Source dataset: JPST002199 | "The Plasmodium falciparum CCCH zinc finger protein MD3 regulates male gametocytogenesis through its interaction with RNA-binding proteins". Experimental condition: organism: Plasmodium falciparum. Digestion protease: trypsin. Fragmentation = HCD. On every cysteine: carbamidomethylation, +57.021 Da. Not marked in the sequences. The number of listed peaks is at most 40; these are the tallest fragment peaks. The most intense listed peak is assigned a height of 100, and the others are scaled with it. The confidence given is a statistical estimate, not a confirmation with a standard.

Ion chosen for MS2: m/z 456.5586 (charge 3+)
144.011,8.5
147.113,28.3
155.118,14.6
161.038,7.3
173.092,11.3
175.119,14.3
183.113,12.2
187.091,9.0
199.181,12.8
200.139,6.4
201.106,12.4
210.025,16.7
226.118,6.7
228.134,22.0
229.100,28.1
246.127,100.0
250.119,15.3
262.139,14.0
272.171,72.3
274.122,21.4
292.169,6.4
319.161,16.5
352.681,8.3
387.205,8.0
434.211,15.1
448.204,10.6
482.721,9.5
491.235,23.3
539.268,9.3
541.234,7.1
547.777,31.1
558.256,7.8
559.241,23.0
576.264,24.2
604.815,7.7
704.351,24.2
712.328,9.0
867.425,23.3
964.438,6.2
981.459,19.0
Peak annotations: y(1) at 147.11, y(2) at 262.14, y(3) at 319.16, y(4) at 448.20, y(5) at 576.26, y(6) at 704.35, y(6)^2 at 352.68, y(7) at 867.43, y(7)^2 at 434.21, y(8) at 981.46, y(8)^2 at 491.24, y(9)^2 at 547.78, b(2) at 274.12, b(3) at 387.21, y(5)-H2O at 558.26, y(5)-NH3 at 559.24, y(8)-NH3 at 964.44, y(8)-NH3^2 at 482.72, y(9)-NH3^2 at 539.27, a(2) at 246.13, internal-LN-CO at 200.14, internal-LN at 228.13
Call: CLLNYKQEGDK
How sure: confident
Lower-ranked matches: none close
Modified residues: only the fixed ones
Chemical formula: C58H94N16O20S
Theoretical neutral mass: 1366.6551 Da
Intensity explained: 62%
Bonds covered: 9 of 10
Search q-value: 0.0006
Observed mass: 1366.654 Da
Order not shown by the fragments: C1-L2